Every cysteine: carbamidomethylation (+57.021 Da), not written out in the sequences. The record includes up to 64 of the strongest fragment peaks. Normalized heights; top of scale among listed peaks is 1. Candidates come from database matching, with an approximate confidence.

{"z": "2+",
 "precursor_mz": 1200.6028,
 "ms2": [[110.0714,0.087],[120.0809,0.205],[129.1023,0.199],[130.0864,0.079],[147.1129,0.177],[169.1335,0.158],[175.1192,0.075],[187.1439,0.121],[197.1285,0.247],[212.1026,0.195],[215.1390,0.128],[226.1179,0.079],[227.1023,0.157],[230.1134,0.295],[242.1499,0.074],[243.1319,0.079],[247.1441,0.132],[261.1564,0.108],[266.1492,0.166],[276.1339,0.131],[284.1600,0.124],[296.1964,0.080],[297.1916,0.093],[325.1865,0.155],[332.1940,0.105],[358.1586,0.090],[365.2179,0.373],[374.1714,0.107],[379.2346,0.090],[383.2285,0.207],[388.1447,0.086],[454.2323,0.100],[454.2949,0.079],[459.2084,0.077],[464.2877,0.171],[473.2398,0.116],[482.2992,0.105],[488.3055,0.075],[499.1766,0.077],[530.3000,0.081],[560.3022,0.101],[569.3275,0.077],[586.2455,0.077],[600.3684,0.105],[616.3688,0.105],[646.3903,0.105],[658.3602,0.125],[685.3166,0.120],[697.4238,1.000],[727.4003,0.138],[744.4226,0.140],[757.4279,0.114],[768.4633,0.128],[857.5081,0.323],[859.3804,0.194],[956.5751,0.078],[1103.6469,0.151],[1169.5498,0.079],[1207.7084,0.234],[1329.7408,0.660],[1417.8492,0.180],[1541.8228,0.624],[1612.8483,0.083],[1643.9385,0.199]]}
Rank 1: GATLEDSNAPDPEFVLQQDLLK (confidence 99%)
Formula: C105H166N26O38 | Calculated mass: 2399.1856 Da | Precursor error: +2.3 ppm | Share of listed intensity explained: 44% | Source protein: DNA replication licensing factor MCM2 (LOC118277869, A0A2H1WC07) | Residues: 670-691 | Precursor neutral mass: 2399.191 Da
Peak annotations: y11 = 1329.7408; y13 = 1541.8228; y7 = 857.5081; b3 = 230.1134; imm F = 120.0809; y1-H2O = 129.1023; b3-H2O = 212.1026; b9 = 859.3804; y1 = 147.1129; b4-H2O = 325.1865; y9 = 1103.6469; y6 = 744.4226; y6-NH3 = 727.4003; int. PDPEFV = 685.3166; int. PEFV = 473.2398; int. PEF = 374.1714; y5 = 616.3688; b5-H2O = 454.2323; int. LED = 358.1586; int. DSNA = 388.1447; y14 = 1612.8483; y1-NH3 = 130.0864; y8 = 956.5751; int. TLED = 459.2084; y4 = 488.3055

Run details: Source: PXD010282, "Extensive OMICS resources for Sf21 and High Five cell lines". Organisms in this study: Spodoptera frugiperda and Trichoplusia ni. Sample conditions: strain: Sf21; material: cells; extract: tryptic peptides, high pH reversed-phase prefractionated; method: MaxQuant Andromeda peak list, HCD FTMS. Digestion: trypsin. Fragments with a clear isotope pattern were recalculated as singly charged ions.